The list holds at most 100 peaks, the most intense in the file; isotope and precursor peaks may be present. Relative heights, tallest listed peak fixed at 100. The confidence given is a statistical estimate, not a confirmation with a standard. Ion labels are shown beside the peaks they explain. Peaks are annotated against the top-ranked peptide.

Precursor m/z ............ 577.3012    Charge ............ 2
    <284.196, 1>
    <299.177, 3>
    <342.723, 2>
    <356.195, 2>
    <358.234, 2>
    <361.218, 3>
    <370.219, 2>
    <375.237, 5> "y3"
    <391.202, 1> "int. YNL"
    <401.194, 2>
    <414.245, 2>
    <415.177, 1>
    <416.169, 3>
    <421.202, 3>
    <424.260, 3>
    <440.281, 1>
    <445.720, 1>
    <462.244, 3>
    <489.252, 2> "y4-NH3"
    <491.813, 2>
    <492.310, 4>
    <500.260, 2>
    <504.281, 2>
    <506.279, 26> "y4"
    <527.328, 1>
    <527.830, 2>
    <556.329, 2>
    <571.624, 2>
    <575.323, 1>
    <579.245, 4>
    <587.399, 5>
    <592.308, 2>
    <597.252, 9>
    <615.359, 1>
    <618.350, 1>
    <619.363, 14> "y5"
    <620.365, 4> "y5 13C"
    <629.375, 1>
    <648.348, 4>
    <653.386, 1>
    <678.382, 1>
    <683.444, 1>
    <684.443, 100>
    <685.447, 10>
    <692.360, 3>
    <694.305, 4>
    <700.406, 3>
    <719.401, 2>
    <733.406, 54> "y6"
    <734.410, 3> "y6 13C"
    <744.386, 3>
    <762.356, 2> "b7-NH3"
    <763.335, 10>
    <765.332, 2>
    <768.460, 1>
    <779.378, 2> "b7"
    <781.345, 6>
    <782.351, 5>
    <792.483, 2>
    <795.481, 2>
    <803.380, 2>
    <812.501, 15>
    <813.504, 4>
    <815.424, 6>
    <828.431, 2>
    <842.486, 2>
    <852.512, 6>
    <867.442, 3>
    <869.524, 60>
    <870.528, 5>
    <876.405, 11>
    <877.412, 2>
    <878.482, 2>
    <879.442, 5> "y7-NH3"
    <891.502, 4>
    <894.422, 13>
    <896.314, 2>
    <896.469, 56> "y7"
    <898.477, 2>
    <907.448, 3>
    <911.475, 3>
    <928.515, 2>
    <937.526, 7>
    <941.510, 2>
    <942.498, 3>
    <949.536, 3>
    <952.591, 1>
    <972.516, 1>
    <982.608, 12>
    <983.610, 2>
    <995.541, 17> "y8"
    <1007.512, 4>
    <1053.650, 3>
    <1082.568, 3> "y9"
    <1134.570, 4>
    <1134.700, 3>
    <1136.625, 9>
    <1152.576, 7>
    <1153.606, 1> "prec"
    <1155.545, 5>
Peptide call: ASVYNLMISR 90%
Modifications: none
Elemental formula: C50H84N14O15S
Calculated mass: 1152.5961 Da
Mass error: -7.2 ppm
Bonds covered: 7 of 9
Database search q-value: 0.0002
Further peaks fit a co-eluting peptide: VAIGQPIISVR, charge 2, m/z 576.86; its peaks: b3 284.196, y6 684.443, y7 812.501, y8 869.524, y9 982.608, y10 1053.650

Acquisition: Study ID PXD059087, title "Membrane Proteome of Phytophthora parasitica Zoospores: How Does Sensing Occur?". Species of origin: Phytophthora nicotianae. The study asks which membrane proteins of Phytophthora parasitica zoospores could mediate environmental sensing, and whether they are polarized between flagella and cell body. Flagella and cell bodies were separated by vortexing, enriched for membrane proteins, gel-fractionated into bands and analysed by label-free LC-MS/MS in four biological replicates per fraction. Experimental condition: material: zoospore flagella membrane fraction; time: zoospore stage; medium: V8 liquid medium, then 2% water agar for 7 days, zoospores released in water; extract: membrane-enriched (Mem-PER), SDS-PAGE gel band in-gel tryptic digest. Proteins were subjected to digestion with trypsin. Tandem mass spectra were obtained on timsTOF Pro.